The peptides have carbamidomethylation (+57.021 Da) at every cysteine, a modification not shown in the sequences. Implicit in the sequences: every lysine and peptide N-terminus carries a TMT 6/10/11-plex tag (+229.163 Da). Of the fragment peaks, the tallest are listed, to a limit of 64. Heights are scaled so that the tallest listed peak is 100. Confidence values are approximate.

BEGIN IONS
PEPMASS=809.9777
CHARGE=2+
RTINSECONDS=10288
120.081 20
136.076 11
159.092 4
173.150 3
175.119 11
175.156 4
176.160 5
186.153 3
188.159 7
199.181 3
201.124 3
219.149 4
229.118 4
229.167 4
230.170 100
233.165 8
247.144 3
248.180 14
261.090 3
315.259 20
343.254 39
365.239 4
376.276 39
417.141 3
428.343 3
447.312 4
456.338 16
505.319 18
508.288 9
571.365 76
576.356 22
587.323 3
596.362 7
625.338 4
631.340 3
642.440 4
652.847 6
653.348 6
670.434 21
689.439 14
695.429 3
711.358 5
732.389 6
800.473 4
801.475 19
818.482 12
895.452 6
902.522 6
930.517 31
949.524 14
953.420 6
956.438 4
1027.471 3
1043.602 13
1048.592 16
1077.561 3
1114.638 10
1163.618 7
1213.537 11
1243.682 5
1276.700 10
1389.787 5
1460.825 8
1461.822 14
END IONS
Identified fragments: {"LD-28 internal": 201.124, "LD internal": 229.118, "whole tag": 230.170, "ME internal": 261.090, "a1": 315.259, "b1": 343.254, "y1": 376.276, "a2": 428.343, "b2": 456.338, "y2": 505.319, "b3": 571.365, "y3": 576.356, "a4": 642.440, "b4": 670.434, "y4": 689.439, "y5-18": 800.473, "b5": 801.475, "y5": 818.482, "a6": 902.522, "b6": 930.517, "y6": 949.524, "b7": 1043.602, "y7": 1048.592, "b8": 1114.638, "y8": 1163.618, "b9": 1243.682, "y9": 1276.700}
Possible sequences:
* LLDVMELAEK - 0.99
Elemental formula: C67[13C]8H129N13[15N]2O21S | Intensity explained: 70% | Taxon: Homo sapiens | Observed mass: 1617.941 Da

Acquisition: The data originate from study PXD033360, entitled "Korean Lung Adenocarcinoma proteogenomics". Sample source (organism): Homo sapiens. Sample details: material: lung tissue; clinical group: never-smoker lung adenocarcinoma without EGFR or ALK alteration; extract: tryptic peptides, high-pH reversed-phase fraction, global proteome; fraction: 5. Proteolysis: trypsin. How were the spectra acquired? On Q Exactive, using HCD.